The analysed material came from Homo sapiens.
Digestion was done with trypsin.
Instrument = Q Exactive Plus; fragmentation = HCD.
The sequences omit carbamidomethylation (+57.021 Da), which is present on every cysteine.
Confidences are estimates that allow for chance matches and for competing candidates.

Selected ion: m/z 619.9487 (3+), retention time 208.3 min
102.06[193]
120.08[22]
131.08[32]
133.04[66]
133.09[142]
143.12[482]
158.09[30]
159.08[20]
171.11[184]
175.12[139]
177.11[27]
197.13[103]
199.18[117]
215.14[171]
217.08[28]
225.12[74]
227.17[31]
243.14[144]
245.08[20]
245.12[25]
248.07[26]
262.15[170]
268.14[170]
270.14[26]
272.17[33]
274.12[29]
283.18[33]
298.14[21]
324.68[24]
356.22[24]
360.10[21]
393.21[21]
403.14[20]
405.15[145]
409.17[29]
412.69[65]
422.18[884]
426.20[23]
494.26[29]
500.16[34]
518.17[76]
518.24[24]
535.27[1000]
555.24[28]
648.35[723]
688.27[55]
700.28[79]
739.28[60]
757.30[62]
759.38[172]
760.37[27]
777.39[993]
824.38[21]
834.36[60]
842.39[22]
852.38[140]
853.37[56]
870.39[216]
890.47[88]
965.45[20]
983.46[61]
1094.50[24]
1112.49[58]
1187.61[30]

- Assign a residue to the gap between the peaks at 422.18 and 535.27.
  gap=113.09; residue=leucine or isoleucine (L/I); residue mass=113.08

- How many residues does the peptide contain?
  Its length is 16 residues.

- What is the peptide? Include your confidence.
  GLGTDEDS[Phospho]LIEIICSR (prob. 95%)

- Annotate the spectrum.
  535.27 y4; 777.39 y6; 422.18 y3; 648.35 y5; 143.12 a2; 870.39 b9-H3PO4; 102.06 imm. E; 171.11 b2; 759.38 y6-H2O; 215.14 internal-IE-CO; 262.15 y2; 268.14 y4^2; 405.15 y3-NH3; 243.14 internal-IE; 175.12 y1; 199.18 internal-LI-CO; 890.47 y7; 225.12 internal-IE-H2O; 133.04 imm. C(cam); 757.30 b8-H3PO4; 688.27 b7; 131.08 internal-GT-CO; 227.17 internal-LI; 158.09 y1-NH3; 1187.61 y10-H3PO4; 274.12 internal-IC; 555.24 b6-H2O; 217.08 internal-TD; 248.07 internal-CS; 245.12 y2-NH3; 518.24 y4-NH3; 356.22 internal-LIE; 324.68 y5^2; 426.20 b5-H2O; 360.10 internal-DED; 245.08 internal-DE; 159.08 internal-GT

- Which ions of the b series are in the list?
  b2 and b7.

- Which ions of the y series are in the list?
  y1, y2, y3, y4, y5, y6 and y7.

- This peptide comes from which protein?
  Annexin A2 (ANXA2, P07355), residues 120 to 135; the same sequence is also encoded elsewhere (other genes: 1).

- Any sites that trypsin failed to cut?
  The peptide contains none.